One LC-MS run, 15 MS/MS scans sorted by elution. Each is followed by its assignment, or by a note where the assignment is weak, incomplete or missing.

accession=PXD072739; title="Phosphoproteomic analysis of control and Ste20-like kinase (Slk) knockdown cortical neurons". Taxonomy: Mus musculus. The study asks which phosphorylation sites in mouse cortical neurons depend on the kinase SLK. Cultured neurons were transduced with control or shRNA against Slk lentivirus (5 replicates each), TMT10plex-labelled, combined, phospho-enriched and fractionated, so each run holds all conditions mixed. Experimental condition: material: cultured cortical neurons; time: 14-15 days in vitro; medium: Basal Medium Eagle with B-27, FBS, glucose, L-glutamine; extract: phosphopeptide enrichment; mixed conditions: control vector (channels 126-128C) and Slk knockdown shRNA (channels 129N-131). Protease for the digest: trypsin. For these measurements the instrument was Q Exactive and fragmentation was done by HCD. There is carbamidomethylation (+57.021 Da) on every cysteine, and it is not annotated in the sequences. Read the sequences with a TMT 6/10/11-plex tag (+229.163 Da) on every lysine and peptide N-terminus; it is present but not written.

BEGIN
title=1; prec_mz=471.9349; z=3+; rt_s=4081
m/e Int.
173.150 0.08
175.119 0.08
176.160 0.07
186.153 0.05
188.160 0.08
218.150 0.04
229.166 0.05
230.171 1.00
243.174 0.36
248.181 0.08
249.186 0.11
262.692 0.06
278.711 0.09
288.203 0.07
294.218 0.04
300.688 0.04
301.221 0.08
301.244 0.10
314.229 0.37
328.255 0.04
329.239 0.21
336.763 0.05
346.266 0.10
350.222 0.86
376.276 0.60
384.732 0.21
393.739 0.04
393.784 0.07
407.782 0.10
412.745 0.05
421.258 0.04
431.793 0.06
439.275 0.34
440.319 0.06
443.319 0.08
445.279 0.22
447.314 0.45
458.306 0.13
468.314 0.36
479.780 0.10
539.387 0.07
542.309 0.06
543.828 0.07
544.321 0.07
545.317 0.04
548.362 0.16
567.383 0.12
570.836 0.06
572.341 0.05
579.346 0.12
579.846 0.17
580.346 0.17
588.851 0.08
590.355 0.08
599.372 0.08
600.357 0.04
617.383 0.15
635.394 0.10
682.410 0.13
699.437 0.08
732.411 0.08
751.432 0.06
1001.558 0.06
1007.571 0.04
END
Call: VRVDS[+79.9663]TAK, 0.98
Assigned peaks:
  230.17 intact tag
  243.17 b2++
  301.24 a1
  329.24 b1
  350.22 b4++
  376.28 y1
  384.73 b5-H3PO4++
  439.28 p-H3PO4+++
  447.31 y2
  468.31 b2-NH3
  548.36 y3
  567.38 b3-NH3
  617.38 y4-H3PO4
  682.41 b4-NH3
  699.44 b4
  732.41 y5-H3PO4

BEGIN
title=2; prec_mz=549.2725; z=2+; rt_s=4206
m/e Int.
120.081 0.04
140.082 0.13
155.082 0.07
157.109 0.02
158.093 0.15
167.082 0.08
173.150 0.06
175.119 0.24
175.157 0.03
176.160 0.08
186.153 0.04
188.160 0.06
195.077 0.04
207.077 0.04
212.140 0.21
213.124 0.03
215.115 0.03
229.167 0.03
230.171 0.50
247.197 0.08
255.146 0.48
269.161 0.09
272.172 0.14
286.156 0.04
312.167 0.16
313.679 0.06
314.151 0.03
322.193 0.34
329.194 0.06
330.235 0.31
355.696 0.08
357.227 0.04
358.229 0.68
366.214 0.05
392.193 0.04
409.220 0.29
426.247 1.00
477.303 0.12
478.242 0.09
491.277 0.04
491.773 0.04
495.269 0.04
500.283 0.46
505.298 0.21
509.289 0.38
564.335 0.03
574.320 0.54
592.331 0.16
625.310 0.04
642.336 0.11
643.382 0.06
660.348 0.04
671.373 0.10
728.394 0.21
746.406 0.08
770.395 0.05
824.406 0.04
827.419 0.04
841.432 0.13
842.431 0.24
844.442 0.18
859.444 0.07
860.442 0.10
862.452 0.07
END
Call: QFS[+79.9663]PGPR, 0.99
Assigned peaks:
  120.08 immonium F
  155.08 int PG
  157.11 y1-H2O
  158.09 y1-NH3
  175.12 y1
  230.17 intact tag
  255.15 y2-NH3
  272.17 y2
  312.17 y3-NH3
  329.19 y3
  330.24 a1
  358.23 b1
  409.22 y4-NH3
  426.25 y4
  477.30 a2
  495.27 y5-H3PO4
  500.28 p-H3PO4++
  505.30 b2
  574.32 b3-H3PO4
  642.34 y6-H3PO4
  671.37 b4-H3PO4
  728.39 b5-H3PO4

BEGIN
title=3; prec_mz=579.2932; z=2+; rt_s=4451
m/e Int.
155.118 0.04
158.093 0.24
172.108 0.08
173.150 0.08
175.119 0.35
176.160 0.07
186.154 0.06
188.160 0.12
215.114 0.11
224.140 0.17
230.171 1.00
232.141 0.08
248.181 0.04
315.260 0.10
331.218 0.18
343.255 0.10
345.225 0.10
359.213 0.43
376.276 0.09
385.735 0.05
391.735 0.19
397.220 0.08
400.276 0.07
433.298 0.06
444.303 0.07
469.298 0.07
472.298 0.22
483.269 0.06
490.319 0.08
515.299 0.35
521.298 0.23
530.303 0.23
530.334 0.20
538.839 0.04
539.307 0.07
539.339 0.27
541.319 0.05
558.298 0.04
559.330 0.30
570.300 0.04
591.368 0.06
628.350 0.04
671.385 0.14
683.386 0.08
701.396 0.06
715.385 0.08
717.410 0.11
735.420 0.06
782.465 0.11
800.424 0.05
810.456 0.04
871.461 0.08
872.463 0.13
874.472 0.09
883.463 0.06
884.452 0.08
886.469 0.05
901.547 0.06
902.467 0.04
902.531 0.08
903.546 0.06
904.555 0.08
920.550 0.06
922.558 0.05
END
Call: EISS[+79.9663]SLGR, 0.50 / EISSS[+79.9663]LGR, 0.40 / EIS[+79.9663]SSLGR, 0.10
Assigned peaks (first sequence):
  158.09 y1-NH3
  175.12 y1
  215.11 y2-NH3
  230.17 intact tag
  232.14 y2
  331.22 a1
  345.23 y3
  359.21 b1
  444.30 a2
  472.30 b2
  530.30 p-H3PO4++
  541.32 b3-H2O
  559.33 b3
  628.35 b4-H3PO4
  701.40 y7-H3PO4
  715.39 b5-H3PO4

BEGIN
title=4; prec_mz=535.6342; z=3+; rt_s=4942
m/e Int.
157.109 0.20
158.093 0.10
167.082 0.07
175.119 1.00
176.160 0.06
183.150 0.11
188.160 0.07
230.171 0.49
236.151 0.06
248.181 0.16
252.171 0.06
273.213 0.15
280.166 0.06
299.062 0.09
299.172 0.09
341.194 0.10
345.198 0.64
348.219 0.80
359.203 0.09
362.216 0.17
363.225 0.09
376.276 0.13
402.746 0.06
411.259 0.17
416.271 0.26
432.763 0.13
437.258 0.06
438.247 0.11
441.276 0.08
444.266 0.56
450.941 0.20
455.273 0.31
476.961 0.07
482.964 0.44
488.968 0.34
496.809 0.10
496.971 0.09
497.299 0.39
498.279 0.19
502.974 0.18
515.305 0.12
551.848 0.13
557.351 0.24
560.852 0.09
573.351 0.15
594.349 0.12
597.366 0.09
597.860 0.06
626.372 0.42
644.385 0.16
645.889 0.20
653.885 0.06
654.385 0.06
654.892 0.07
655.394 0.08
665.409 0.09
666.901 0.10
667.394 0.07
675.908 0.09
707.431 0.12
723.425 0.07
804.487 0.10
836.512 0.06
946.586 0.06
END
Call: DVLS[+79.9663]PLRPSRR, 0.99
Assigned peaks:
  157.11 y1-H2O
  158.09 y1-NH3
  175.12 y1
  230.17 intact tag
  341.19 int RPS
  345.20 b1
  416.27 a2
  432.76 y7-NH3++
  441.28 y7++
  444.27 b2
  496.81 b7-H3PO4++
  497.30 y4-H2O
  498.28 y4-NH3
  502.97 p-H3PO4+++
  515.31 y4
  557.35 b3
  626.37 b4-H3PO4
  654.39 y5-NH3
  666.90 b10-H3PO4++
  707.43 int PLRPSR
  723.43 b5-H3PO4
  836.51 b6-H3PO4

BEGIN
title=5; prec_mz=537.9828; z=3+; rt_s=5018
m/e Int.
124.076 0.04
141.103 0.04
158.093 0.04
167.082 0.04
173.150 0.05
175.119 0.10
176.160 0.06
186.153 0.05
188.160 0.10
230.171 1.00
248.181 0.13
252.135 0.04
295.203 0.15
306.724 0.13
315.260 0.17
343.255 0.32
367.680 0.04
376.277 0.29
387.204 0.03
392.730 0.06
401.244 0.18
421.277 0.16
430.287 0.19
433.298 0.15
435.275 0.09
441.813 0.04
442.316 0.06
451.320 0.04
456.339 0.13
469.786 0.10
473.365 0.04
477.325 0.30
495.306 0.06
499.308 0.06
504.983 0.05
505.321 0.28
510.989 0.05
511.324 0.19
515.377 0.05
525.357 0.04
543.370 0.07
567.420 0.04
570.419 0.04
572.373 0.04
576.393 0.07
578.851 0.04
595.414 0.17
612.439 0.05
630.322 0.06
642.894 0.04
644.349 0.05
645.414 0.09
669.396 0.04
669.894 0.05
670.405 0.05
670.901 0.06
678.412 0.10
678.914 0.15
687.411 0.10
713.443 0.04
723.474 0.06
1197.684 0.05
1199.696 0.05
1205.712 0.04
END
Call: LLRQES[+79.9663]VTK, 0.99
Assigned peaks:
  230.17 intact tag
  306.72 b3++
  315.26 a1
  343.26 b1
  376.28 y1
  435.28 b5++
  456.34 b2
  469.79 b6-H3PO4++
  477.33 y2
  505.32 p-H3PO4+++
  576.39 y3
  595.41 b3-NH3
  612.44 b3
  645.41 y4-H3PO4
  723.47 b4-NH3

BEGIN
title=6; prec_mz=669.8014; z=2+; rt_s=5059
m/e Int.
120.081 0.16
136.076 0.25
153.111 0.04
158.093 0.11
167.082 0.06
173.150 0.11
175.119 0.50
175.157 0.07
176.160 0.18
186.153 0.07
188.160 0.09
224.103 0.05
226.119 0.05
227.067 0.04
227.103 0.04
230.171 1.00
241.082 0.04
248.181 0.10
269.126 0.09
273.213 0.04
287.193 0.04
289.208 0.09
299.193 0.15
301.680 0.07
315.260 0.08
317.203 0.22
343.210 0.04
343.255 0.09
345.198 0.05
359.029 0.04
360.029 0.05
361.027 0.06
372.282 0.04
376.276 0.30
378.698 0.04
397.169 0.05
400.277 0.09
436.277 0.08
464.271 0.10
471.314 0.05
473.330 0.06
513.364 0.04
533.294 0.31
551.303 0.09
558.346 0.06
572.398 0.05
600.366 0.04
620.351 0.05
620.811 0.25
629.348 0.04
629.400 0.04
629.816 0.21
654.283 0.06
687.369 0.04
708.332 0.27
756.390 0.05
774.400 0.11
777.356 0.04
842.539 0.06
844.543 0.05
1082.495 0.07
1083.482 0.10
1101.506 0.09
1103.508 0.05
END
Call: SFS[+79.9663]PGSYER, 0.99
Assigned peaks:
  120.08 immonium F
  136.08 immonium Y
  158.09 y1-NH3
  175.12 y1
  230.17 intact tag
  289.21 a1
  317.20 b1
  436.28 a2
  464.27 b2
  533.29 b3-H3PO4
  620.81 p-H3PO4++
  687.37 b5-H3PO4
  708.33 y6
  774.40 b6-H3PO4
  777.36 y7-H3PO4

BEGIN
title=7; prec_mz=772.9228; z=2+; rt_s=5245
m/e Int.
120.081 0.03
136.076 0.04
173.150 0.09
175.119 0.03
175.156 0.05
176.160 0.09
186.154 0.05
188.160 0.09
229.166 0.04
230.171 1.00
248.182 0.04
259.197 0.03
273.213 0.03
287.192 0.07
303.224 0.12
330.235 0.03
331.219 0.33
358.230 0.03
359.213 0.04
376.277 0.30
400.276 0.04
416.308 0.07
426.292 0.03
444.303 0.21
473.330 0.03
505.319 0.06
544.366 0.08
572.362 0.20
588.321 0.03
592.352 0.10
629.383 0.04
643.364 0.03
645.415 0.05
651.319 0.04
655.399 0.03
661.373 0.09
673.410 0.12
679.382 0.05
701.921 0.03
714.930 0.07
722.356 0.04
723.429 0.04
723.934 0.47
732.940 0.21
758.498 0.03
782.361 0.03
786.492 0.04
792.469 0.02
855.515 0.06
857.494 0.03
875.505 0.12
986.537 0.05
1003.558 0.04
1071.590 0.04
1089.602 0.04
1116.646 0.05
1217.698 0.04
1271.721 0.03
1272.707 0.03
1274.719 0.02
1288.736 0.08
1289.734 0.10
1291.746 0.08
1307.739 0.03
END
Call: TLQTLS[+79.9663]SEK, 0.90 / TLQT[+79.9663]LSSEK, 0.05
Assigned peaks (first sequence):
  230.17 intact tag
  303.22 a1
  331.22 b1
  376.28 y1
  416.31 a2
  426.29 b2-H2O
  444.30 b2
  505.32 y2
  544.37 a3
  572.36 b3
  592.35 y3
  645.42 a4
  655.40 b4-H2O
  661.37 y4-H3PO4
  673.41 b4
  723.93 p-H3PO4++
  758.50 a5
  786.49 b5
  855.52 b6-H3PO4
  875.51 y6-H3PO4
  1003.56 y7-H3PO4
  1071.59 b8-H3PO4
  1116.65 y8-H3PO4

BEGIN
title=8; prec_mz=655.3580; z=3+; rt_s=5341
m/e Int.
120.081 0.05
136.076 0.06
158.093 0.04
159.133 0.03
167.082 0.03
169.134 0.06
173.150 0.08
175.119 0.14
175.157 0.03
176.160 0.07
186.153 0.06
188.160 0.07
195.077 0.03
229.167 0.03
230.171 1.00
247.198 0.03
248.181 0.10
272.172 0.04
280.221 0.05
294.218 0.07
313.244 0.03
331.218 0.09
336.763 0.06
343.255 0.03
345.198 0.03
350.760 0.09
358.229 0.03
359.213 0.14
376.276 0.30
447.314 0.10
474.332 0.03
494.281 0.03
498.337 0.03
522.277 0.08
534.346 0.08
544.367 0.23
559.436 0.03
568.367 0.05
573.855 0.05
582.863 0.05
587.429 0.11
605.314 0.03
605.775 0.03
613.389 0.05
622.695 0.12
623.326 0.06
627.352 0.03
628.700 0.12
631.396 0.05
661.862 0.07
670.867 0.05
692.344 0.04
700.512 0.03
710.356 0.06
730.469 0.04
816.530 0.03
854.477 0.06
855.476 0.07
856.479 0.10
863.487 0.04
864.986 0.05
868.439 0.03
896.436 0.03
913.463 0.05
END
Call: EYTSWKS[+79.9663]PAK, 0.99
Assigned peaks:
  136.08 immonium Y
  230.17 intact tag
  331.22 a1
  359.21 b1
  376.28 y1
  447.31 y2
  494.28 a2
  522.28 b2
  544.37 y3
  605.31 b3-H2O
  613.39 y4-H3PO4
  622.70 p-H3PO4+++
  623.33 b3
  627.35 b6++
  661.86 b7-H3PO4++
  692.34 b4-H2O
  710.36 b4
  868.44 a5
  896.44 b5

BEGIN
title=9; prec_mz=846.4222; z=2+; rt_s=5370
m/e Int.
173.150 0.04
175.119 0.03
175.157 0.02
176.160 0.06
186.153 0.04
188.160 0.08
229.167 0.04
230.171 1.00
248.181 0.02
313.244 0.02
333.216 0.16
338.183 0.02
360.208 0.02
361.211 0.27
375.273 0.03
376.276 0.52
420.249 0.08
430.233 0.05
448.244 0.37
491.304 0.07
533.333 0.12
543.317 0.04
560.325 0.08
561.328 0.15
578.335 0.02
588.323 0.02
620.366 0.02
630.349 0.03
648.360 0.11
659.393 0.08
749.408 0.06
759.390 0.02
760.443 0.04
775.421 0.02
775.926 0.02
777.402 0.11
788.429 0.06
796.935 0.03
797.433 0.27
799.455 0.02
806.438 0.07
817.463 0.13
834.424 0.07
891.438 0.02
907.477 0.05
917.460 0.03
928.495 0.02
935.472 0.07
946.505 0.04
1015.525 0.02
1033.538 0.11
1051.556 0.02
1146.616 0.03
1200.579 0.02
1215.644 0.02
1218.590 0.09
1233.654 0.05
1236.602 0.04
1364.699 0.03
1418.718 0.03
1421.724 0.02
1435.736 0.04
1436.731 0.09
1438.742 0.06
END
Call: MSISEGTVS[+79.9663]DK, 0.98
Assigned peaks:
  230.17 intact tag
  333.22 a1
  361.21 b1
  376.28 y1
  420.25 a2
  430.23 b2-H2O
  448.24 b2
  491.30 y2
  533.33 a3
  543.32 b3-H2O
  560.33 y3-H3PO4
  561.33 b3
  620.37 a4
  630.35 b4-H2O
  648.36 b4
  659.39 y4-H3PO4
  749.41 a5
  759.39 b5-H2O
  760.44 y5-H3PO4
  777.40 b5
  797.43 p-H3PO4++
  817.46 y6-H3PO4
  834.42 b6
  907.48 a7
  917.46 b7-H2O
  935.47 b7
  946.51 y7-H3PO4
  1033.54 y8-H3PO4
  1146.62 y9-H3PO4
  1218.59 b10-H3PO4
  1233.65 y10-H3PO4

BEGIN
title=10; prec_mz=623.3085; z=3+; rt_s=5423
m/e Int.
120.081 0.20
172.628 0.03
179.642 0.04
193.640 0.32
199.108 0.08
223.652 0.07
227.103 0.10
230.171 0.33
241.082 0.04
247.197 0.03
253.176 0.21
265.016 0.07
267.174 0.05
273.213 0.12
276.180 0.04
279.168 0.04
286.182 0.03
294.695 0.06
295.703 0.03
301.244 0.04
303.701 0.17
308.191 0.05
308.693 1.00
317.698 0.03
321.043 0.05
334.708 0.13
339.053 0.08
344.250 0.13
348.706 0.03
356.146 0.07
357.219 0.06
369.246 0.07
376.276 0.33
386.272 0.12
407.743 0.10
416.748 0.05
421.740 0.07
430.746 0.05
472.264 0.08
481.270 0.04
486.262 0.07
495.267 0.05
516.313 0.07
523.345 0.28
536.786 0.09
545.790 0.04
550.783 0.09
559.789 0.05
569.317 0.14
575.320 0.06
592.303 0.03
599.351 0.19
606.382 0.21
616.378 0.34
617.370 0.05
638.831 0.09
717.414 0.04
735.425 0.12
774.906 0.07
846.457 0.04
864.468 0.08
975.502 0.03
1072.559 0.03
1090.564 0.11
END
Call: RFT[+79.9663]PEEEM[+15.9949]FK, 0.99
Assigned peaks:
  120.08 immonium F
  193.64 b1++
  199.11 int PE-CO
  227.10 int PE
  230.17 intact tag
  267.17 b2++
  308.69 b3-H3PO4++
  356.15 int PEE
  357.22 b4-H3PO4++
  376.28 y1
  386.27 b1
  421.74 b5-H3PO4++
  486.26 b6-H3PO4++
  516.31 b2-NH3
  523.35 y2
  550.78 b7-H3PO4++
  606.38 y3-CH4SO
  616.38 b3-H3PO4
  735.43 y4-CH4SO
  864.47 y5-CH4SO
  1090.56 y7-CH4SO

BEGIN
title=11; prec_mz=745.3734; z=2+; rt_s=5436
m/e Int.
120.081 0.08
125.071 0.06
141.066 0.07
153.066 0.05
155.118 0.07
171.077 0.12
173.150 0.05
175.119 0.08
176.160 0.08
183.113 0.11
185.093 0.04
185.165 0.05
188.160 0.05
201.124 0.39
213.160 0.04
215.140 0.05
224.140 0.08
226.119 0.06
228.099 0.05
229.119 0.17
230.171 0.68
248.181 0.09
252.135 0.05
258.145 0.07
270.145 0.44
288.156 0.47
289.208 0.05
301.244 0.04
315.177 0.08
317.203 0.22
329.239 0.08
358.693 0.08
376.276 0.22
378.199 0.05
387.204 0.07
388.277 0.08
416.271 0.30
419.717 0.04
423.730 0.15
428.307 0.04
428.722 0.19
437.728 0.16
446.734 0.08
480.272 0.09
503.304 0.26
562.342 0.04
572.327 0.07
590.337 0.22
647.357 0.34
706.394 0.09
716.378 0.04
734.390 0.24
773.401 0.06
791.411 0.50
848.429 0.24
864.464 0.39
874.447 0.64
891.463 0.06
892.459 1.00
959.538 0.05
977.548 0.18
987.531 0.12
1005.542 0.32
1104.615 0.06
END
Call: SVSSGSGTLVST[+79.9663]V, 0.70 / SVSSGSGTLVS[+79.9663]TV, 0.25
Assigned peaks (first sequence):
  185.17 int LV-CO
  201.12 y2-H3PO4
  213.16 int LV
  215.14 int TL
  230.17 intact tag
  288.16 y3-H3PO4
  289.21 a1
  317.20 b1
  388.28 a2
  416.27 b2
  503.30 b3
  562.34 a4
  572.33 b4-H2O
  590.34 b4
  647.36 b5
  706.39 a6
  716.38 b6-H2O
  734.39 b6
  773.40 b7-H2O
  791.41 b7
  864.46 a8
  874.45 b8-H2O
  892.46 b8
  977.55 a9
  987.53 b9-H2O
  1005.54 b9
  1104.62 b10

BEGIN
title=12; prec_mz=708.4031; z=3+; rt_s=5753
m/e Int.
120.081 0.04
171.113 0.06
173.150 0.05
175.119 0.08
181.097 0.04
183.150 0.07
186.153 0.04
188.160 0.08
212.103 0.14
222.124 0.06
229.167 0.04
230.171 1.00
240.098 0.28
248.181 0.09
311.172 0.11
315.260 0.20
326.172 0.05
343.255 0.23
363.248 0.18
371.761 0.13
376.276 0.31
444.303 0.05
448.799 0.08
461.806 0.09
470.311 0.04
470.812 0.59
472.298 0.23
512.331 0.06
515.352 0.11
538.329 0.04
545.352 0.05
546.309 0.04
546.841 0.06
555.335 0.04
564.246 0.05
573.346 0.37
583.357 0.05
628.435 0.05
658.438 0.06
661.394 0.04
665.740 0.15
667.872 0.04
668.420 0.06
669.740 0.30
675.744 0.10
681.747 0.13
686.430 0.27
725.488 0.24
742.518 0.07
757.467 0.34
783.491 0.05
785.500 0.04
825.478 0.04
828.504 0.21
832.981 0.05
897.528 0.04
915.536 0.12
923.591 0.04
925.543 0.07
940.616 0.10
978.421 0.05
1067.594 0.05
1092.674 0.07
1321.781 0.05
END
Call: IETIAASST[+79.9663]PTPIRK, 0.95
Assigned peaks:
  230.17 intact tag
  315.26 a1
  343.26 b1
  363.25 y4-NH3++
  371.76 y4++
  376.28 y1
  444.30 a2
  461.81 y6-H2O++
  470.81 y6++
  472.30 b2
  512.33 y7-H3PO4++
  515.35 y2-NH3
  545.35 a3
  555.34 b3-H2O
  573.35 b3
  628.44 y3-NH3
  658.44 a4
  668.42 b4-H2O
  675.74 p-H3PO4+++
  686.43 b4
  725.49 y4-NH3
  742.52 y4
  757.47 b5
  825.48 b14-H3PO4++
  828.50 b6
  897.53 b7-H2O
  915.54 b7
  923.59 y6-NH3
  940.62 y6

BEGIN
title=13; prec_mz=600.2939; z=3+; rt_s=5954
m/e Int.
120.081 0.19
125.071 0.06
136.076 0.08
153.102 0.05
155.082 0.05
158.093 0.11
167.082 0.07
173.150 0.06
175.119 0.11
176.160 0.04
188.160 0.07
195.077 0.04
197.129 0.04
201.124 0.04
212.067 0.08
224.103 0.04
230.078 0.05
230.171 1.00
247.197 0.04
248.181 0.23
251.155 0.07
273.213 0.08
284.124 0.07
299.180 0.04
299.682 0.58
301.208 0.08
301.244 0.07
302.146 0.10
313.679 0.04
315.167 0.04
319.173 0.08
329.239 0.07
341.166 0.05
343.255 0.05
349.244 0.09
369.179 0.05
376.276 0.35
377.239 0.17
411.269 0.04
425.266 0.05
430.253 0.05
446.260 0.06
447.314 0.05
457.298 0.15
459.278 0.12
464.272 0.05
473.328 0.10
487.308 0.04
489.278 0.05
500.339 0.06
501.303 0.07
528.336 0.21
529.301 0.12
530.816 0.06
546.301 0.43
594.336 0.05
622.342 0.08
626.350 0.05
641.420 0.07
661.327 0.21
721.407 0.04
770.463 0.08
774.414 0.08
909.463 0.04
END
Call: FST[+79.9663]PPGELDGGISGR, 0.98
Assigned peaks:
  120.08 immonium F
  158.09 y1-NH3
  175.12 y1
  230.08 int DGG
  230.17 intact tag
  284.12 int PGE
  302.15 y3-NH3
  315.17 int GGIS
  319.17 y3
  349.24 a1
  377.24 b1
  446.26 b2-H2O
  464.27 b2
  489.28 y5
  546.30 y6
  661.33 y7
  774.41 y8

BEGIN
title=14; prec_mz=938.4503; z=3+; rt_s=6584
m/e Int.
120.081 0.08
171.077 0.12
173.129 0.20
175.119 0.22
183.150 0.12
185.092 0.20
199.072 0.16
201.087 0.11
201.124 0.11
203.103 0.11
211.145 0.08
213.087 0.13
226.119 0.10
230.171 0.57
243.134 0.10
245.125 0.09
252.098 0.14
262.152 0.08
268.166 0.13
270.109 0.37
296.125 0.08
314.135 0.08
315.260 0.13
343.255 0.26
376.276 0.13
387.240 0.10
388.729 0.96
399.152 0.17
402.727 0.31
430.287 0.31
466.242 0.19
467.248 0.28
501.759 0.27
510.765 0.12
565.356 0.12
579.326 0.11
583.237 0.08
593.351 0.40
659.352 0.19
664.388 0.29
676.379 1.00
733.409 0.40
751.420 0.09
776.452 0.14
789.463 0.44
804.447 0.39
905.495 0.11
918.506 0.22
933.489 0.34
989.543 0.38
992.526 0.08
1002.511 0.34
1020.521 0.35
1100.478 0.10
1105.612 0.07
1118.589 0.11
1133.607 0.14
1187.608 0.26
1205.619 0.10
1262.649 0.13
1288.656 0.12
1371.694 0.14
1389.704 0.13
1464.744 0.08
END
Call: LSYAS[+79.9663]AESLETM[+15.9949]SEAELPLGFSR, 0.98
Assigned peaks:
  120.08 immonium F
  173.13 int SL-CO
  175.12 y1
  183.15 int LP-CO
  201.09 int AE
  201.12 int SL
  211.15 int LP
  230.17 intact tag
  243.13 int LE
  245.13 y2-NH3
  262.15 y2
  268.17 int PLG
  315.26 a1
  343.26 b1
  430.29 b2
  466.24 y4
  565.36 a3
  579.33 y5
  593.35 b3
  659.35 y6-NH3
  664.39 b4
  676.38 y6
  733.41 b5-H3PO4
  789.46 y7
  804.45 b6-H3PO4
  918.51 y8
  933.49 b7-H3PO4
  989.54 y9
  1020.52 b8-H3PO4
  1118.59 y10
  1133.61 b9-H3PO4
  1187.61 y11-H2O
  1205.62 y11
  1262.65 b10-H3PO4
  1288.66 y12-CH4SO
  1389.70 y13-CH4SO

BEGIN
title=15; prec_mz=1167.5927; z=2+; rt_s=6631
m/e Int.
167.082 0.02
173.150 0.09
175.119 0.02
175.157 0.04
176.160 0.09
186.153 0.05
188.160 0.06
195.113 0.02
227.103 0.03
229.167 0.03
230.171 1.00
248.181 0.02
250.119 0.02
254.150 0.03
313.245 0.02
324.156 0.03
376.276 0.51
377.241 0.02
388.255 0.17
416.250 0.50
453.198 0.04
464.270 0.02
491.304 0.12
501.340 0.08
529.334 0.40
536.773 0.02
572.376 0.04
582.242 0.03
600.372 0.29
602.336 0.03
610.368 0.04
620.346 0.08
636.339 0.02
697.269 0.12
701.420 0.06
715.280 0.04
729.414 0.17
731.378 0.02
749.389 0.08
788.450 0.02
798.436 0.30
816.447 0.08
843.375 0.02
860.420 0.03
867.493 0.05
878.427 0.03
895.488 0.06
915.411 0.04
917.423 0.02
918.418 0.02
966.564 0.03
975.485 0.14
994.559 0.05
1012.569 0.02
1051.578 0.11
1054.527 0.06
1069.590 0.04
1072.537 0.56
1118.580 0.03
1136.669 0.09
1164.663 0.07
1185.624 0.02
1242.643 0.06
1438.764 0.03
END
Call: WLAES[+79.9663]PVGLPPEEEDK, 0.99
Assigned peaks:
  195.11 int PP
  227.10 int PE
  230.17 intact tag
  254.15 int PVG
  324.16 int PPE
  376.28 y1
  388.26 a1
  416.25 b1
  453.20 int PPEE
  491.30 y2
  501.34 a2
  529.33 b2
  572.38 a3
  582.24 int PPEEE
  600.37 b3
  602.34 y3-H2O
  620.35 y3
  697.27 int PPEEED
  701.42 a4
  729.41 b4
  731.38 y4-H2O
  749.39 y4
  798.44 b5-H3PO4
  860.42 y5-H2O
  878.43 y5
  895.49 b6-H3PO4
  975.49 y6
  994.56 b7-H3PO4
  1051.58 b8-H3PO4
  1054.53 y7-H2O
  1072.54 y7
  1164.66 b9-H3PO4
  1185.62 y8
  1242.64 y9
  1438.76 y11